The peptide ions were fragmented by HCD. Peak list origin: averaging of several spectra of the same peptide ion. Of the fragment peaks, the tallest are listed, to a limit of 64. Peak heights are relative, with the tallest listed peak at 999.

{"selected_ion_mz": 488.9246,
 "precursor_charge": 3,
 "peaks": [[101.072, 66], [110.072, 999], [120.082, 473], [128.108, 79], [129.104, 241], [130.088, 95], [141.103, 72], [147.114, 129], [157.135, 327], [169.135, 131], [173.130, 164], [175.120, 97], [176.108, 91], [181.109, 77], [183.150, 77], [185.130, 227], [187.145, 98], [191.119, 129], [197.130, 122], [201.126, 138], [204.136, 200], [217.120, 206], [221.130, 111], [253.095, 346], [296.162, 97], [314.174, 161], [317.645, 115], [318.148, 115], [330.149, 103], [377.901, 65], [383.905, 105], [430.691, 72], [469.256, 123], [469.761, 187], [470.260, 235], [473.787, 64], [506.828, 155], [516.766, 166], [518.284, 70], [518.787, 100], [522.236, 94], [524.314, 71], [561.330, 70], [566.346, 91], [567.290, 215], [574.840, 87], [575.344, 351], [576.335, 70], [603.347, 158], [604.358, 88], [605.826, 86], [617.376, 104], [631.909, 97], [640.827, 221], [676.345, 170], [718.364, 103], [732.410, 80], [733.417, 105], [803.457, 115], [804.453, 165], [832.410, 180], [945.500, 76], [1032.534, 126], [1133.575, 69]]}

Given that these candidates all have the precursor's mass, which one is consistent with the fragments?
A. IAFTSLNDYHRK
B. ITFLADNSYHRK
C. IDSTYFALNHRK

Answer: A
How many b and y ions does each candidate match? 12 for A, 3 for B and 2 for C.

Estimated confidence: almost certain, 99%
Fragment ions: y1 at 147.114; y4 at 603.347; y5 at 718.364; y6 at 832.410; y7 at 945.500; y8 at 1032.534; y8(2+) at 516.766; y9 at 1133.575; y9(2+) at 567.290; y10(2+) at 640.827; y11(2+) at 676.345; b2 at 185.130; y1-H2O at 129.104; y1-NH3 at 130.088; a2 at 157.135; int. SL-CO at 173.130; int. SL at 201.126; imm H at 110.072; imm F at 120.082; y4+i at 604.358